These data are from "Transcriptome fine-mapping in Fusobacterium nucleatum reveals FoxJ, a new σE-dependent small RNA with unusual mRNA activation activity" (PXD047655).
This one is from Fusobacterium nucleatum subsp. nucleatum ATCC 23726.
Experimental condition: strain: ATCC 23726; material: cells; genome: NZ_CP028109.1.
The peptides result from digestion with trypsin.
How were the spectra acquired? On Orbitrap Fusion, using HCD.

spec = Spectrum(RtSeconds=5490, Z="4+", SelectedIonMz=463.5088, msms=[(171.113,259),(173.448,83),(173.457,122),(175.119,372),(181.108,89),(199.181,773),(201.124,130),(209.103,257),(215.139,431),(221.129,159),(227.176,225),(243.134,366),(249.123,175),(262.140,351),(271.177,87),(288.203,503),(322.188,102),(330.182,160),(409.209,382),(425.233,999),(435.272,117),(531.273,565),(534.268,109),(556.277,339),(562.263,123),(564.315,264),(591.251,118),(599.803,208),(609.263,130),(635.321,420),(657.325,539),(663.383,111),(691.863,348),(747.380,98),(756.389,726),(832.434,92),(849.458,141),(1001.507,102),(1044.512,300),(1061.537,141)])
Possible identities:
1. LLIEIAHPDFREELR - very high
PTMs: none; Precursor mass error: +0.6 ppm; Explained intensity: 67%; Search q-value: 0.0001; Protein match: 4-hydroxybutyrate coenzyme A transferase (cat, D5RAM8); Location: 410-424; Species: Fusobacterium nucleatum; Neutral mass: 1850.006 Da; Residues whose order the peaks leave open: P8-D9, F10-E13
Assignments: 175.119 y1, 181.108 internal AH-CO, 199.181 a2, 209.103 internal AH, 215.139 internal IE-CO, 227.176 b2, 243.134 internal IE, 271.177 y2-NH3, 288.203 y2, 322.188 internal IAH, 425.233 y6(2+), 531.273 y8(2+), 562.263 internal FREE, 599.803 y9(2+), 635.321 y10(2+), 691.863 y11(2+), 747.380 y12-H2O(2+), 756.389 y12(2+), 832.434 y6-NH3, 849.458 y6, 1044.512 y8-NH3, 1061.537 y8
Probable second peptide in the scan: EVHNELVEFLR (3+), giving 435.272 y3, 564.315 y4, 609.263 b5, 663.383 y5